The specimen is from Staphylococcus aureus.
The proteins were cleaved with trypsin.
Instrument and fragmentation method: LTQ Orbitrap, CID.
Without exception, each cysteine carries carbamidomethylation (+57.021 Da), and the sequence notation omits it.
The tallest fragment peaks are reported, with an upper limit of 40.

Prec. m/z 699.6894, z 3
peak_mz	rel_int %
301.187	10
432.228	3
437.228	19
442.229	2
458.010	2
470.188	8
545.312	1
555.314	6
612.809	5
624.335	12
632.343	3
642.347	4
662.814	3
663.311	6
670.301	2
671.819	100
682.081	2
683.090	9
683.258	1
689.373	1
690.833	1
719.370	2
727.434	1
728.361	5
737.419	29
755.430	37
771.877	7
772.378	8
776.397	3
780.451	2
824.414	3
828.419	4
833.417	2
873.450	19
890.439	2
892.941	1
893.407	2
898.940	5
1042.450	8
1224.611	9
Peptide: AGLAEISIPENEPGSSIMPGK [very strong, 99%]
PTMs: none | Elemental formula: C90H149N23O32S | Bond coverage: 12 of 20 | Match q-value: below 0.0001
Annotated peaks: 301.187 is y3, 432.228 is y4, 437.228 is y9 2+, 442.229 is b5, 470.188 is int(PENE), 545.312 is y5, 555.314 is b6, 624.335 is b7-H2O, 632.343 is y6, 642.347 is b7, 662.814 is y13-H2O 2+, 663.311 is y13-NH3 2+, 671.819 is y13 2+, 719.370 is y7, 727.434 is a8, 728.361 is y14 2+, 737.419 is b8-H2O, 755.430 is b8, 771.877 is y15 2+, 772.378 is y15 2+ isotope, 776.397 is y8, 828.419 is y16 2+, 873.450 is y9, 892.941 is y17 2+, 1224.611 is b12